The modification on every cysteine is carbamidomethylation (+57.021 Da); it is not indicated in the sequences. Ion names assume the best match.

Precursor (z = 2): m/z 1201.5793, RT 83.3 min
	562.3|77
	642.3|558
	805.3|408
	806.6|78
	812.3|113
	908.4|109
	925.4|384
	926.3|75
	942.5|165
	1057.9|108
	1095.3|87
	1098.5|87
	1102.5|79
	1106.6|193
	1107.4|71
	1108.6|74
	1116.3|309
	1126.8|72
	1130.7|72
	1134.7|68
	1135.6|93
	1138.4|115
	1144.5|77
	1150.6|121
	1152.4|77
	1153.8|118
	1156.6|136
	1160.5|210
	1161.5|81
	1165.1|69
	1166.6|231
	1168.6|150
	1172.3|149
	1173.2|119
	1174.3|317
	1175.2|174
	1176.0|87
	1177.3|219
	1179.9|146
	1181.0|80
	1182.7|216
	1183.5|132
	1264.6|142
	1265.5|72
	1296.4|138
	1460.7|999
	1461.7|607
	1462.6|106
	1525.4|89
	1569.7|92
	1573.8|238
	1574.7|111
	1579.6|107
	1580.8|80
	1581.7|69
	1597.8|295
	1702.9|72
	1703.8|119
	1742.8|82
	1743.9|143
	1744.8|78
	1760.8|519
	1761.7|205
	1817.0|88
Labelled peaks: y5 (642.3), y6 (805.3), y9 (1106.6), y11 (1264.6), y13 (1460.7), y14 (1573.8), y15 (1702.9), y16 (1817.0), y19++ (1116.3), b8 (942.5), b10 (1138.4), b12 (1296.4), b15 (1597.8), b16 (1760.8), y10-NH3 (1160.5), b7-NH3 (812.3), b8-NH3 (925.4), b16-H2O (1742.8), a15 (1569.7), b8-NH3 iso1 (926.3), y9 iso1 (1107.4), y10-NH3 iso1 (1161.5), y11 iso1 (1265.5), y13 iso1 (1461.7), y14 iso1 (1574.7), b16 iso1 (1761.7)
Sequence: GNPMWNELPVSASTLYPWDPK
How sure: very strong
Explained intensity: 59%
Bonds covered: 9 of 20
Neutral mass: 2401.144 Da
Stretches of unproven order: G1-N2, P3-W5, P9-V10, S11-A12, S13-L15, P17-K21

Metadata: Peptides were produced with trypsin as the protease. Fragmentation = CID. Fragments were measured at unit resolution, so match them within 0.5 m/z.